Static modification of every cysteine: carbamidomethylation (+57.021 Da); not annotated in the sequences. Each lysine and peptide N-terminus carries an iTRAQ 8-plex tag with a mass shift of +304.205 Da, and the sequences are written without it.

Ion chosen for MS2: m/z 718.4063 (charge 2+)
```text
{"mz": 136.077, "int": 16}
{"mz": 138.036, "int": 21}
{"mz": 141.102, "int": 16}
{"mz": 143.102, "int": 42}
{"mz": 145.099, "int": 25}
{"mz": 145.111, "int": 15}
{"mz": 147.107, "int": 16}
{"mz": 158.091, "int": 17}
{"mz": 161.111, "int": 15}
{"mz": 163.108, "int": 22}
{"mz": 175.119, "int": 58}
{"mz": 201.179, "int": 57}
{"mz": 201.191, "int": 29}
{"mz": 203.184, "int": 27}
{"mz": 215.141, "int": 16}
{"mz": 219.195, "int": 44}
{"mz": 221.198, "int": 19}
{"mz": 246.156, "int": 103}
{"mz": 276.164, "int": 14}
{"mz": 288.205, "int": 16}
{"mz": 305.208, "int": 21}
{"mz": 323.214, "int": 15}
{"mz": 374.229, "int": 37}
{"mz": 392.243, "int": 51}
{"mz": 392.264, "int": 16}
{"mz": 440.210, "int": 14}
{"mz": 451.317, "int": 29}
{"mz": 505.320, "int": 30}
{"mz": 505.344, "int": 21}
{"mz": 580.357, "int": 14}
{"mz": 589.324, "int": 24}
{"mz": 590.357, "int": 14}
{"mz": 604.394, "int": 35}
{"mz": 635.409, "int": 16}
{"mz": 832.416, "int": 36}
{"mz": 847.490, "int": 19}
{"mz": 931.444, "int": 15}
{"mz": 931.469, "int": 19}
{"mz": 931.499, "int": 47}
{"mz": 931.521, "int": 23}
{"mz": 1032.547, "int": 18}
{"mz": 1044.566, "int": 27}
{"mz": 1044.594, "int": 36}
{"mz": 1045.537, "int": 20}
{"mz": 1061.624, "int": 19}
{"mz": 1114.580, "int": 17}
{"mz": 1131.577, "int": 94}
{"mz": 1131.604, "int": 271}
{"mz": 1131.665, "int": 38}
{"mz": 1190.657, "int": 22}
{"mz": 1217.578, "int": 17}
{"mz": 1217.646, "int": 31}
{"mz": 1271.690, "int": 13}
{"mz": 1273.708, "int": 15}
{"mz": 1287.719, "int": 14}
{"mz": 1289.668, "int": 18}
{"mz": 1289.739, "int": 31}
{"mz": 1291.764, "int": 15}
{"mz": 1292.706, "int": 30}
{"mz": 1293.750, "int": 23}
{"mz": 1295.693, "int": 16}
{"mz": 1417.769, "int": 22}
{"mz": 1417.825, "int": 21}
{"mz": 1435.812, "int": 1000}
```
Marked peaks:
175.119 → y1
246.156 → y2
589.324 → y5
832.416 → y7
931.499 → y8
1044.566 → y9
392.243 → b1
505.320 → b2
604.394 → b3
847.490 → b5
1061.624 → b7
1190.657 → b8
158.091 → y1-17
1044.594 → b7-17
1435.812 → precursor
Ranking:
  SIVNETLEAR, 99%
Mods: only the fixed ones; Molecular formula: C54[13C]7H106N17[15N]O21; Theoretical neutral mass: 1434.7985 Da; Mass error: -0.3 ppm; Explained intensity: 52%; Residues the ladder does not order: N4-E5, T6-L7

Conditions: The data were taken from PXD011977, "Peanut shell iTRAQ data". The sample was sourced from Arachis hypogaea. Experimental condition: run type: fraction series; material: shell; extract: high-pH reversed-phase peptide fraction; itraq channels: mixed treatment conditions. The protein sample was treated with trypsin for digestion. Instrument for these spectra: TripleTOF 5600.